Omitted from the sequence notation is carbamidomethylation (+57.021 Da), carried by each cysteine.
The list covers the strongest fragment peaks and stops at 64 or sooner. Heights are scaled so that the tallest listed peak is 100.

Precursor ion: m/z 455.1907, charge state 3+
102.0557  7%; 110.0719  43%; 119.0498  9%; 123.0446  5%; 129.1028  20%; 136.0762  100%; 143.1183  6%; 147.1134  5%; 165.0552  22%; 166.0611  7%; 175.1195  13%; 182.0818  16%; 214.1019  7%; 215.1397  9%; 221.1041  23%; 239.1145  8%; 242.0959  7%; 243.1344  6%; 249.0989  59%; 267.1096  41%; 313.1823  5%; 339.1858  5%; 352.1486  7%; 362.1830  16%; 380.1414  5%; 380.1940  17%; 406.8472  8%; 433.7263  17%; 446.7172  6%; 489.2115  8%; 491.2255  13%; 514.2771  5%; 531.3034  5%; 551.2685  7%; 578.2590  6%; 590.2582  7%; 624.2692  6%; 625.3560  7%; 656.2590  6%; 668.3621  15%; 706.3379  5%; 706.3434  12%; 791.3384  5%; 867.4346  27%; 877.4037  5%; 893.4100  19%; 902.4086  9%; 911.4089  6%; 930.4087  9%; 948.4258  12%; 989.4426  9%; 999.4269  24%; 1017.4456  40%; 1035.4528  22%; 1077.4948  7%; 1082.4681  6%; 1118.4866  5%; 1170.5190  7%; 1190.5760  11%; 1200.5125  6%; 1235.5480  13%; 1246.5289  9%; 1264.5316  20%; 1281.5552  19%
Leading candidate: EHIESNTHSM[Oxidation]Y [near certain, 99%]
Mods: oxidation on M10; Elemental formula: C56H82N16O22S; Monoisotopic mass: 1362.5510 Da; Share of listed intensity explained: 52%; Bonds covered: 5 of 10; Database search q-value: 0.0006; Precursor neutral mass: 1362.550 Da
Annotation: 102.0557 (a1+), 110.0719 (Imm-H), 136.0762 (Imm-Y), 182.0818 (y1+), 215.1397 (int. IE-CO), 239.1145 (a2+), 243.1344 (int. IE), 249.0989 (b2-H2O+), 267.1096 (b2+), 352.1486 (y3-CH4SO+), 362.1830 (b3-H2O+), 380.1940 (b3+), 489.2115 (y4-CH4SO+), 491.2255 (b4-H2O+), 578.2590 (b5-H2O+), 590.2582 (y5-CH4SO+), 791.3384 (y7-CH4SO+), 930.4087 (b8-H2O+), 948.4258 (b8+), 1017.4456 (b9-H2O+), 1035.4528 (b9+), 1118.4866 (b10-CH4SO+), 1170.5190 (y10-CH4SO+)

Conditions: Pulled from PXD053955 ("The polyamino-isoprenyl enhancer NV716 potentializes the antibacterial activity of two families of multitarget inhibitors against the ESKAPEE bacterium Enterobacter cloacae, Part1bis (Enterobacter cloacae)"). Material from Enterobacter cloacae was analysed. Sample conditions: strain: ATCC 23355; material: cell lysate; extract: streptavidin enrichment of click-labelled proteins. Digestion was done with trypsin. Mass spectrometer used: Q Exactive Plus. These are deconvoluted peaks, so an ion of higher charge, the precursor included, can appear at its 1+ m/z.